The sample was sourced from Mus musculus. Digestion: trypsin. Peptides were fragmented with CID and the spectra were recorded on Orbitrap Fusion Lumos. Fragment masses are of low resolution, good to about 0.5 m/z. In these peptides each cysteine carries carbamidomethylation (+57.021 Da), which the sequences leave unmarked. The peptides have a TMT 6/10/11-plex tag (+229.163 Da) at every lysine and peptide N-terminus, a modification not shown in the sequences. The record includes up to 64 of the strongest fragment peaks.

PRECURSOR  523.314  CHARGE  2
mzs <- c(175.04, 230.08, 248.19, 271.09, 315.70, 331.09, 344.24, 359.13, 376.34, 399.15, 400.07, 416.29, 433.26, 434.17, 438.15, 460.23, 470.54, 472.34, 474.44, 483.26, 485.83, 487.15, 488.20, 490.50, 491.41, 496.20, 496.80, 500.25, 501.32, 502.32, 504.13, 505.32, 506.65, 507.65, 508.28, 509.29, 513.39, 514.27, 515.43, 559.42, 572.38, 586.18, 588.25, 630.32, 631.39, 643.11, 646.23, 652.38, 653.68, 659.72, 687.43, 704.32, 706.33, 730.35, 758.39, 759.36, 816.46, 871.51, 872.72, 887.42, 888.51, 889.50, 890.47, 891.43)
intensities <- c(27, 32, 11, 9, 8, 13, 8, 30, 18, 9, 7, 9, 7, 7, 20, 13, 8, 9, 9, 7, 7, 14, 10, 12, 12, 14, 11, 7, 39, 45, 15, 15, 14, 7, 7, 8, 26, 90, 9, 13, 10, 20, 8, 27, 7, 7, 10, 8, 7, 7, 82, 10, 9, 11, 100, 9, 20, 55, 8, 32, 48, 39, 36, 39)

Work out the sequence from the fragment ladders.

Neutral mass 1044.613 Da (precursor m/z 523.314, 2+).

y series | from C-terminus | start H2O + H+ (19.018):
y1 175.04: +156.02 = R
y(n) 416.29: +241.25 = possibly L/I + Q
y(n) 487.15: +70.86 = A
y(n) 586.18: +99.03 = V
y(n) 687.43: +101.25 = T
From: last y ion; to: whole peptide (MH+); difference: 358.19 = E with the terminal +229.16

For the b series, read from the N-terminus and start from a proton (1.007):
b2 460.23: +459.22 = possibly D + D, or E + T, or M + V, after taking off the terminal +229.16
b3 559.42: +99.19 = V
b4 630.32: +70.90 = A
b(n) 758.39: +128.07 = possibly Q, or A + G
b(n) 871.51: +113.12 = L/I
Final b -> MH+ less water: 156.10 = R

These steps get as far as ETVA(128.07 Da)LR, leaving the gaps open. Any L could be I.

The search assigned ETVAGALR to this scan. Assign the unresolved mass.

GA weighs 128.059, for the gap of 128.07.
Total: 1044.613 Da calculated, 1044.613 Da from the precursor.

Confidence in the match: 99%
Explained peaks:
mz,ion
758.39,b6
514.27,parent-H2O^2
687.43,y7
871.51,b7
359.13,b1 or y3
175.04,y1
630.32,b4
586.18,y6
487.15,y5
559.42,b3
460.23,b2
331.09,a1
416.29,y4
399.15,y4-NH3
759.36,b6 isotope
271.09,y2-NH3
344.24,y7^2
631.39,b4 isotope